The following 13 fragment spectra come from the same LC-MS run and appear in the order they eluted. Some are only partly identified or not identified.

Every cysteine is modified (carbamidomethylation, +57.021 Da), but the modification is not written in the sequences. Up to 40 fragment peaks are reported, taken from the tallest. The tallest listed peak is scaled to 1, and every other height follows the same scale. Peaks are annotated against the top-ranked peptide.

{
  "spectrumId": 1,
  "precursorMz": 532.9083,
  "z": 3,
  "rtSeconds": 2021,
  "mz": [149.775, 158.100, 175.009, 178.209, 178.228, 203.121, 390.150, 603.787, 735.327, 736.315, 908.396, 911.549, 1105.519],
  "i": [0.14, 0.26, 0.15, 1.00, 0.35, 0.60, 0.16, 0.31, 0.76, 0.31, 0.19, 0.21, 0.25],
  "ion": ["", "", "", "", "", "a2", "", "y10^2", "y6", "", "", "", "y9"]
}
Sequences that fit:
- MVCTGAK[+114.0429]SEEQSR - probable, 90%

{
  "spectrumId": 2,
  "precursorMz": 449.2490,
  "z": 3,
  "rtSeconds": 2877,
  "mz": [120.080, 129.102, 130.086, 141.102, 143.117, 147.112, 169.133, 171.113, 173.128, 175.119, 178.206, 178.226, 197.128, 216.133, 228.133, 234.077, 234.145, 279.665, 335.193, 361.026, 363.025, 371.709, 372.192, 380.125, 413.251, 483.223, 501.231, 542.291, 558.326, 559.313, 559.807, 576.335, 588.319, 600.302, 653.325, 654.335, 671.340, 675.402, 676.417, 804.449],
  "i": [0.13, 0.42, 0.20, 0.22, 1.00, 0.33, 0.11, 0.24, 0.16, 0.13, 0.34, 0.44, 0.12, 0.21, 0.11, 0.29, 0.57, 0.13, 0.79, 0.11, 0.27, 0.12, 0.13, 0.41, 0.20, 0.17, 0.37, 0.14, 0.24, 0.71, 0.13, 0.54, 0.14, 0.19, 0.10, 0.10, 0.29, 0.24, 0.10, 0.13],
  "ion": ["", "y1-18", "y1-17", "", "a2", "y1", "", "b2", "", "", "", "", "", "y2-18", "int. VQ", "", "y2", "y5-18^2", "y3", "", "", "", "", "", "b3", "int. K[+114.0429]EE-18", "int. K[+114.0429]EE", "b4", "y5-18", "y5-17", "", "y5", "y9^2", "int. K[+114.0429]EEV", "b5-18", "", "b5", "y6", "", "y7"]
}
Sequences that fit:
- GIK[+114.0429]EEVQLTSK - confident, 99%

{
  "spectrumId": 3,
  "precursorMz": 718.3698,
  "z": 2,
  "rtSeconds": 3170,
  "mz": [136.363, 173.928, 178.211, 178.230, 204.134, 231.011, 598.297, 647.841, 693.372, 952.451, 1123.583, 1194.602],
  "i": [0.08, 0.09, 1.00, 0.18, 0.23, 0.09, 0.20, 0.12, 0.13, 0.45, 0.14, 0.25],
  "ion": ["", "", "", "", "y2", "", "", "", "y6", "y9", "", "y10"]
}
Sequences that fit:
- AAVK[+114.0429]GSDGFWVGK - probable, 90%

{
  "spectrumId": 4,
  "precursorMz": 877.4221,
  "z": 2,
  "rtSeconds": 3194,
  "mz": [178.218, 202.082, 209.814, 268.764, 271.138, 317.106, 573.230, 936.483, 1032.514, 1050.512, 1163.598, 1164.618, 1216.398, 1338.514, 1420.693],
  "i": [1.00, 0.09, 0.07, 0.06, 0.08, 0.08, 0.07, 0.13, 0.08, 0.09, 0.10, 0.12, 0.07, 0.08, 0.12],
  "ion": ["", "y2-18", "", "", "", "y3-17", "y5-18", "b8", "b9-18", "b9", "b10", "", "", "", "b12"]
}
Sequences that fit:
- LK[+114.0429]SSTSFANIQENSN - probable, 90%

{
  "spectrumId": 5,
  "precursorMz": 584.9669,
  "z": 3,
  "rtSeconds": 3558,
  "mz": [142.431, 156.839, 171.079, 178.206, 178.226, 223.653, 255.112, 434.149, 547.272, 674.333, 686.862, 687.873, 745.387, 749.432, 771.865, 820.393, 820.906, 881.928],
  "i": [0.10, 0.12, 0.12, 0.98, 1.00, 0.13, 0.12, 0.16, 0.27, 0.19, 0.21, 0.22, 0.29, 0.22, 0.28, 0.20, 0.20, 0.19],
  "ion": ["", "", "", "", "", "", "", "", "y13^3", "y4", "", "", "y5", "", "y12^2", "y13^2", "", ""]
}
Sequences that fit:
- LPSDPFTHLAPK[+114.0429]CR - probable, 90%

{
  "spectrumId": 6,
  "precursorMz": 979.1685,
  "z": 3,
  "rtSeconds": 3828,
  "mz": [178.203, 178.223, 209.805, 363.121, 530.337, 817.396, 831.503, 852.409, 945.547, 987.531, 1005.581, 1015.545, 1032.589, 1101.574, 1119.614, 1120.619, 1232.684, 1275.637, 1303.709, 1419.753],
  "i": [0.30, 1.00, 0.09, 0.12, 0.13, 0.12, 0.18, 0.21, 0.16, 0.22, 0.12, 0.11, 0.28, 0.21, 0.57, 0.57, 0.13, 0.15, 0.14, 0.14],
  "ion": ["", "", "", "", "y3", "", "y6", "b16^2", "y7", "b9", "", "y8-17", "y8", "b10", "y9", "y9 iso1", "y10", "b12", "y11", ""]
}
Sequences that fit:
- VLFRPSDTANSSNQDALSSNTSLK[+114.0429]LR - probable, 90%

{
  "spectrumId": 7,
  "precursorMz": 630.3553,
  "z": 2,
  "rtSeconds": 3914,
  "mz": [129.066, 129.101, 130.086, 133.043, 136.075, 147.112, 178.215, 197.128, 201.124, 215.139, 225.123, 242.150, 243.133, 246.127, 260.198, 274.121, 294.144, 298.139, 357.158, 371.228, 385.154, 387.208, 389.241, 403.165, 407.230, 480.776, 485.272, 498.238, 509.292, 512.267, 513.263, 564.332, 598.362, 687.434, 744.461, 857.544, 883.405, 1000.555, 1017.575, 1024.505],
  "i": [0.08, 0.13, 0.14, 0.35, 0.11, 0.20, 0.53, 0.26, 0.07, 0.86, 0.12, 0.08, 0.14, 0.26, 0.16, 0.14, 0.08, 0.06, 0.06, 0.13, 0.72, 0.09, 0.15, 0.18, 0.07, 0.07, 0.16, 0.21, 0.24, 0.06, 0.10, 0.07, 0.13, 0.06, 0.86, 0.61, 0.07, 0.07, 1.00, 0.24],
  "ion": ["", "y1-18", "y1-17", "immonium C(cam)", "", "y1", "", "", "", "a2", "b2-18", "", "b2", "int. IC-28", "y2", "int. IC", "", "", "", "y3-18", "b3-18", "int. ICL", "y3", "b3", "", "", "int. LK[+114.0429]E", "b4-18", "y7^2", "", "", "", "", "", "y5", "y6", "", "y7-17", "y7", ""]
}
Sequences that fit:
- EICLLK[+114.0429]ELK - confident, 99%

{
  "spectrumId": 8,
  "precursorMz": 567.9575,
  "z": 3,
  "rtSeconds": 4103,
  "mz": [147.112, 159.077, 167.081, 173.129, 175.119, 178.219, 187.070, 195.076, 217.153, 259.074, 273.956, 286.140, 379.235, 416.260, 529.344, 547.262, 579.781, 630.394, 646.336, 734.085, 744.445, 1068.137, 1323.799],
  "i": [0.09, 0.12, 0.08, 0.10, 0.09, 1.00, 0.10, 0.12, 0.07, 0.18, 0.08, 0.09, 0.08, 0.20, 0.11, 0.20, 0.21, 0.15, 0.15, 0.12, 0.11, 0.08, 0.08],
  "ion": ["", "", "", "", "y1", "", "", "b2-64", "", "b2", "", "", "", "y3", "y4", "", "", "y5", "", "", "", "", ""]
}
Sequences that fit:
- [-17.0265]-QM[+15.9949]ADTGK[+114.0429]LNTLLQR - probable, 90%

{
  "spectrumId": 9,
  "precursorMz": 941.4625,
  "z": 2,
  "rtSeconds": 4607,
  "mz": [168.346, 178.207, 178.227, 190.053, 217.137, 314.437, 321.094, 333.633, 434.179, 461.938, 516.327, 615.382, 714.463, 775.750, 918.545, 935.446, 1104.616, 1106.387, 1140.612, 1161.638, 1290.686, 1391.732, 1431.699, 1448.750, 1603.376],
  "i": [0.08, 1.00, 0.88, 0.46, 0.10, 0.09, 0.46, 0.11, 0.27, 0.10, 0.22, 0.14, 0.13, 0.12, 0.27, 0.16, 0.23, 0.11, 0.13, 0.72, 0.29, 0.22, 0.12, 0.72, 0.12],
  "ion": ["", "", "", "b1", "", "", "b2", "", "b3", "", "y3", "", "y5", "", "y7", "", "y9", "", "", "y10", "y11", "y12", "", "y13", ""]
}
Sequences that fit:
- [+42.0106]-M[+15.9949]MLGTEGGEGFVVK[+114.0429]VR - probable, 90%
- [+42.0106]-MM[+15.9949]LGTEGGEGFVVK[+114.0429]VR - unlikely, 5%

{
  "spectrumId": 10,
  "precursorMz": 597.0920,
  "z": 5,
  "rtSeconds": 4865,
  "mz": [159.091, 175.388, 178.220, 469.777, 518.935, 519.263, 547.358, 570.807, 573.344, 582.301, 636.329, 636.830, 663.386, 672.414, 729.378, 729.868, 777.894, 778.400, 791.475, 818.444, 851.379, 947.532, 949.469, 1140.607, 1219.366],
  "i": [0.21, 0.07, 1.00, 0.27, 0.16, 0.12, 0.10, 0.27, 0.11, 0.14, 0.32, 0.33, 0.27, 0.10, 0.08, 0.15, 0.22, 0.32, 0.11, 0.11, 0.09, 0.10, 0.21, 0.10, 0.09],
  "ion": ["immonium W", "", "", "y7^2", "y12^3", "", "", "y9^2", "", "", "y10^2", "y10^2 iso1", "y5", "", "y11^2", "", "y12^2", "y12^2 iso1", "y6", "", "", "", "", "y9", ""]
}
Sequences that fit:
- DSKPPGNLK[+114.0429]ECSPWMSDFKVEFLR - possible, 45%
- DSK[+114.0429]PPGNLKECSPWMSDFKVEFLR - possible, 45%

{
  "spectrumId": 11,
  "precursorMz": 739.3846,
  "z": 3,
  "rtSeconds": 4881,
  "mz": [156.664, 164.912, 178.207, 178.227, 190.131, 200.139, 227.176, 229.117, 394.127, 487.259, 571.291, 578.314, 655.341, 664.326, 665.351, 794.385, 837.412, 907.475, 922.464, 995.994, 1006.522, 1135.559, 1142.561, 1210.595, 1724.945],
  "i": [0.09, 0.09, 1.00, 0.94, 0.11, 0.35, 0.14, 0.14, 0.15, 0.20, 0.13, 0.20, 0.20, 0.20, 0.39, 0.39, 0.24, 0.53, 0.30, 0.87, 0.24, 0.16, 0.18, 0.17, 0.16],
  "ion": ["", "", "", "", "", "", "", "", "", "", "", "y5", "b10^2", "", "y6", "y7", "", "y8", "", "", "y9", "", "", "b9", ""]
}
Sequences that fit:
- LTGLHK[+114.0429]MWEVLESTTQTK - probable, 90%

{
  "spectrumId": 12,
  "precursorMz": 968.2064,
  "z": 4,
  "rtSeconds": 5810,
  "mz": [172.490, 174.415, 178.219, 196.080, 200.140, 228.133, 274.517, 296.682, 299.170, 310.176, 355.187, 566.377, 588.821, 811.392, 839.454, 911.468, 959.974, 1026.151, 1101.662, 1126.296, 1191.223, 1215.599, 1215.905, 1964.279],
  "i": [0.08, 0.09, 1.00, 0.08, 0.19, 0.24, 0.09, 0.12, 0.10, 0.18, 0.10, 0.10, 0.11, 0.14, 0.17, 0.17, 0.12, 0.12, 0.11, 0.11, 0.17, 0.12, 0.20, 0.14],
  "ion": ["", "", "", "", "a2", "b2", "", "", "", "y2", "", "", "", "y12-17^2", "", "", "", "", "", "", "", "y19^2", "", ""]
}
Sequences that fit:
- NLNISQHGSDM[+15.9949]QVSFDHAPHNFGFRFFYLHYK - possible, 60%

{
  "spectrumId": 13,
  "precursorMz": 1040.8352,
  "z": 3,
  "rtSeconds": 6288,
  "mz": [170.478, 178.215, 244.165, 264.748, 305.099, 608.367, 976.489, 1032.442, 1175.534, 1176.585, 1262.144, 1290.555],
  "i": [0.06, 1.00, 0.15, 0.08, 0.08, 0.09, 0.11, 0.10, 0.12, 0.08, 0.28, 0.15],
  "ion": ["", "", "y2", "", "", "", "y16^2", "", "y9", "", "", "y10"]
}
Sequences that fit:
- FPDGFEK[+114.0429]FSPPILQLDEVDFYYDPK - possible, 60%

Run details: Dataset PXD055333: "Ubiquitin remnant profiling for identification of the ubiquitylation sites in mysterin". Origin (species): Homo sapiens. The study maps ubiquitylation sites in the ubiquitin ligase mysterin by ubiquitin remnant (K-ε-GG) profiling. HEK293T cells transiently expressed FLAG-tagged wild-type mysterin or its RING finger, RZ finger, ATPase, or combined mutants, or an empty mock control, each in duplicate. Sample conditions: strain: HEK293T; material: cells; genotype: mysterin RING finger mutant (H4014N) overexpression; extract: K-ε-GG ubiquitin remnant peptide enrichment. Enzymatic digestion was performed using trypsin. Spectra were recorded on Orbitrap Fusion Lumos using HCD fragmentation.